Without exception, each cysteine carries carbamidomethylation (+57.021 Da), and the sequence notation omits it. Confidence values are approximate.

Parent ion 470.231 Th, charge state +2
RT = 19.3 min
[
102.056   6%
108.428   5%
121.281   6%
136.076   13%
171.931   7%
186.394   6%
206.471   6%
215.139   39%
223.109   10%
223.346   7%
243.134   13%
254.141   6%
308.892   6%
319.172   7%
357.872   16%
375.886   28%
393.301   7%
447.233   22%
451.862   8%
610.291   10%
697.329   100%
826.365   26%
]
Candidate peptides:
1. IESYGASGR (prob. 99%)
PTMs: none
Chemical formula: C39H62N12O15
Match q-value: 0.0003
Protein: Uncharacterized protein TP-0789 domain-containing protein (TPE_1911, S5ZVP8)
Neutral mass: 938.447 Da
Stretches of unproven order: G5-A6, S7-R9
Identified fragments:
ion	m/z
immonium E	102.056
immonium Y	136.076
a2	215.139
b2	243.134
y3	319.172
y5	447.233
y6	610.291
y7	697.329
y8	826.365

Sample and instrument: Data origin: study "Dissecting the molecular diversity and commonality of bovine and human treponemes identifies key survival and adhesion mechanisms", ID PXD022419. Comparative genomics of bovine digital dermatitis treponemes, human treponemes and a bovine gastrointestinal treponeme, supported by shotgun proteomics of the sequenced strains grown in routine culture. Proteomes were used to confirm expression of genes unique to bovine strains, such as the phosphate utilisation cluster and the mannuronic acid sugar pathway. Conditions of this sample: organism: Treponema pedis; material: cell pellet. The sample was digested using trypsin. Data were collected on Q Exactive.